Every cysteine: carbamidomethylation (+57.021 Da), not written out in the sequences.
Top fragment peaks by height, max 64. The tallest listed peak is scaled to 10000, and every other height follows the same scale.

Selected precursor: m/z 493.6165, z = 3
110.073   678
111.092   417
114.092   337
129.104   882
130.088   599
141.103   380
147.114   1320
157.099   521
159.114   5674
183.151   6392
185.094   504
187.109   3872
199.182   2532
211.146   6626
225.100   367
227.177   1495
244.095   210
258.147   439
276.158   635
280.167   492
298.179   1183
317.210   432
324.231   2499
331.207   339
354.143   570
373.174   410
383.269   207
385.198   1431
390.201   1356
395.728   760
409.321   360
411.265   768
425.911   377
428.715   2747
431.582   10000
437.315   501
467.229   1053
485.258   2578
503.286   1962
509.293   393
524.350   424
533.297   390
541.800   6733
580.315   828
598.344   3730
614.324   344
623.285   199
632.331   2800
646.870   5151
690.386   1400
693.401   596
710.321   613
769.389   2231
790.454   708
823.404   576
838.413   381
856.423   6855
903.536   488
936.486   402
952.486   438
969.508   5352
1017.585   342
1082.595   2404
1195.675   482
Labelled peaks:
ion	m/z
y1 +K	147.114
y2 +Q[Deamidated]	276.158
y3 +N	390.201
y4 +I	503.286
y5 +E	632.331
y6 +H	769.389
y6++	385.198
y7 +S	856.423
y7++	428.715
y8 +I	969.508
y8++	485.258
y9 +I	1082.595
y9++	541.800
y10 +L	1195.675
y10++	598.344
y11++ +P	646.870
y11+++	431.582
y12++ +S	690.386
b2 +VS	187.109
y1-H2O	129.104
y1-NH3	130.088
y2-H2O	258.147
y3-NH3	373.174
y5-H2O	614.324
y7-H2O	838.413
y8-NH3	952.486
a2	159.114
internal-SP-CO	157.099
internal-PL-CO	183.151
internal-SP	185.094
internal-LI-CO	199.182
internal-PL	211.146
internal-SH	225.100
internal-LI	227.177
internal-NQ[Deamidated]	244.095
internal-SPL-H2O	280.167
internal-SPL	298.179
internal-PLI	324.231
internal-SHE	354.143
internal-SPLI	411.265
internal-PLII	437.315
internal-ISHE	467.229
internal-PLIIS	524.350
imm H	110.073
Peptide call: VSPLIISHEINQ[Deamidated]K (almost certain, 98%)
Modified residues: deamidation on Q12 | Calculated monoisotopic mass: 1477.8140 Da | Matched intensity: 92% | From protein: G protein-activated inward rectifier potassium channel 4 (KCNJ5, P48544) | Location: 271-283 | Residues whose order the peaks leave open: none

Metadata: Species sampled: Homo sapiens. Fragmentation mode: HCD.